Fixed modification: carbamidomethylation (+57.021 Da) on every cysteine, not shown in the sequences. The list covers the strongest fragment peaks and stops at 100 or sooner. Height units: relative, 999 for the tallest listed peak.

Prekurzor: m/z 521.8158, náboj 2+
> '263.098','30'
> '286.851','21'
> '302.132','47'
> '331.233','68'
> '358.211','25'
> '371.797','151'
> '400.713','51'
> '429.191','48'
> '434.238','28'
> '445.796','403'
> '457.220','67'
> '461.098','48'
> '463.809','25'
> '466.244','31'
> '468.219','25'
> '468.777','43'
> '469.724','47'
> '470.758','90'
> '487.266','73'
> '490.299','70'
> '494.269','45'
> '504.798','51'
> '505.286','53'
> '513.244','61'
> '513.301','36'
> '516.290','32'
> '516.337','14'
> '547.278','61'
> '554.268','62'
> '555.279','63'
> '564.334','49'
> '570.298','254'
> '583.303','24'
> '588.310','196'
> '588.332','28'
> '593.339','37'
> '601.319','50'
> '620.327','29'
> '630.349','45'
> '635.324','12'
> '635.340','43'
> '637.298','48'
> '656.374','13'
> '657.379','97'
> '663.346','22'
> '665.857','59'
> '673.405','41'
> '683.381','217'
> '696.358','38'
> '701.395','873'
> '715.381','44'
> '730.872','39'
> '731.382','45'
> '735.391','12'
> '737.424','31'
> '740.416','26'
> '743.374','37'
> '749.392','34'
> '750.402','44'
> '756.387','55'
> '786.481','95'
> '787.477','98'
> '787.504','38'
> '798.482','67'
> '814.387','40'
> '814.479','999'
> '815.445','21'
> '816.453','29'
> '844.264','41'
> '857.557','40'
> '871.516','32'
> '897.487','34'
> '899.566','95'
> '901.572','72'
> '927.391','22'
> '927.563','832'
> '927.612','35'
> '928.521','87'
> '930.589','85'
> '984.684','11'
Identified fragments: b(5) = 487.266; b(6) = 588.310; b(7) = 701.395; b(8) = 814.479; b(9) = 927.563; b(6)-H2O = 570.298; b(7)-H2O = 683.381; a(7) = 673.405; a(8) = 786.481; a(9) = 899.566; p-NH3++ = 513.301
Candidate: RTTGATLLLP
Assignment confidence: 0.99
Calculated monoisotopic mass: 1041.6182 Da
Precursor error: -1.1 ppm
Backbone bonds with an ion: 5 of 9
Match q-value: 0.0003
Species: Caulobacter vibrioides
Observed mass: 1041.617 Da

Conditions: Sample species: Caulobacter vibrioides NA1000. Experimental condition: strain: NA1000; medium: PYE. Digestion: trypsin. Data were collected on timsTOF Pro.